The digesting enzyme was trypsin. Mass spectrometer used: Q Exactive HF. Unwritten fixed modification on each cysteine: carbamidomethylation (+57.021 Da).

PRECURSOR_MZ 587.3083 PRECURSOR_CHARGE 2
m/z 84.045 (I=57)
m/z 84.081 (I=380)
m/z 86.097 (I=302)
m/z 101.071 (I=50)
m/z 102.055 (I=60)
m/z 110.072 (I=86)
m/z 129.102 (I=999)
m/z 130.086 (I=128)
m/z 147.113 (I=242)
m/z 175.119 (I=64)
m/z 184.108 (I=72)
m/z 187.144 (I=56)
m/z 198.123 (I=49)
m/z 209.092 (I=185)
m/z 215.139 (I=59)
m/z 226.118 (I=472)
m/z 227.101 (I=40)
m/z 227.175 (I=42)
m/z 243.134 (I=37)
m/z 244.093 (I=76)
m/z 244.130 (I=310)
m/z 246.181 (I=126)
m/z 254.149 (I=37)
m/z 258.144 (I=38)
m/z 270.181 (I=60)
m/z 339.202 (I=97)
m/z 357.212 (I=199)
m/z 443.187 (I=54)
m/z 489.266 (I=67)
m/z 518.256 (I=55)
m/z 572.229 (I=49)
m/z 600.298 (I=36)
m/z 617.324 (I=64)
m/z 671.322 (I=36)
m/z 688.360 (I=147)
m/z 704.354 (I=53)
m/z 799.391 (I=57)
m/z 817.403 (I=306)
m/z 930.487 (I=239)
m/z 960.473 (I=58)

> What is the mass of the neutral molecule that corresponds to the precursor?
1172.602 Da, the result of (m/z minus 1.00728) times 2.

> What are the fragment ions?
147.113 → y1
246.181 → y2
489.266 → y4
617.324 → y5
688.360 → y6
817.403 → y7
930.487 → y8
244.130 → b2
357.212 → b3
799.391 → b7
129.102 → y1-H2O
130.086 → y1-NH3
600.298 → y5-NH3
226.118 → b2-H2O
227.101 → b2-NH3
339.202 → b3-H2O
215.139 → int. IE-CO
243.134 → int. IE
244.093 → int. NE
443.187 → int. EAQN
84.045 → imm(E-H2O)
84.081 → imm(K-NH3)
86.097 → imm(L/I)
101.071 → imm(Q)
102.055 → imm(E)

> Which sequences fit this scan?
- DKIEAQNEVK 99%

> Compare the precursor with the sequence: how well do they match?
Taking 587.3091 as the calculated m/z, the error equals -1.4 ppm.